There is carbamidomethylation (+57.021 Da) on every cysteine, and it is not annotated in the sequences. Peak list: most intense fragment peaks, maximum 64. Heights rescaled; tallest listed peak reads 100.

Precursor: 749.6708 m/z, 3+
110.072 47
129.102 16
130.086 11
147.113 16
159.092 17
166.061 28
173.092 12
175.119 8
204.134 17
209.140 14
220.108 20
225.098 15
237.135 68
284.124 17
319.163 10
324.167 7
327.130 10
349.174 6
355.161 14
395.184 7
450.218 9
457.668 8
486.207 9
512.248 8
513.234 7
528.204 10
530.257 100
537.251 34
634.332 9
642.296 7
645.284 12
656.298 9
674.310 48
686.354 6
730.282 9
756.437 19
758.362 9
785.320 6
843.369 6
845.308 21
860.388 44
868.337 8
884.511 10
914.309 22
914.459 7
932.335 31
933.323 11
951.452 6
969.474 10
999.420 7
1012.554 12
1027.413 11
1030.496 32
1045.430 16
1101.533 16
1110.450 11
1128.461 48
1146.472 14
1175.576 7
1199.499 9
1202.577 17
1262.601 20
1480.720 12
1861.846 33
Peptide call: M[Oxidation]THSQEDSLTAVAWHSTSDK, confident
PTMs: oxidation on M1 | Chemical formula: C93H143N27O36S | Calculated monoisotopic mass: 2245.9910 Da | Precursor mass error: -0.2 ppm | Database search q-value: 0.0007 | Measured neutral mass: 2245.991 Da | Residues the ladder does not order: M1-H3, S4-E6, V12-A13, S18-D19
Explained peaks:
y6 674.310
b10-18 1128.461
imm(H) 110.072
y7 860.388
y5 537.251
y17 1861.846
y9 1030.496
b8 932.335
b7 845.308
imm(W) 159.092
y11 1202.577
y10 1101.533
y1 147.113
b9 1045.430
y1-18 129.102
int HS 225.098
b10 1146.472
int TA 173.092
y1-17 130.086
b9-18 1027.413
y6-18 656.298
y4 450.218
b11-18 1199.499
b6 730.282
b8-64 868.337
b8-18^2+ 457.668
int AWH 395.184
y3 349.174
y7-17 843.369

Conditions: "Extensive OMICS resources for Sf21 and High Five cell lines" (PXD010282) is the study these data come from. Species in the dataset: Spodoptera frugiperda and Trichoplusia ni. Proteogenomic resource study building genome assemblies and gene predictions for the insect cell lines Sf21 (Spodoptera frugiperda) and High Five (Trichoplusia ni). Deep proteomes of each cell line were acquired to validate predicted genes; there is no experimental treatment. Recorded for this sample: strain: Sf21; material: cells; extract: tryptic peptides, high pH reversed-phase prefractionated; method: MaxQuant Andromeda peak list, HCD FTMS. Proteins were subjected to digestion with trypsin. Charge deconvolution was applied to those fragments whose charge was readable.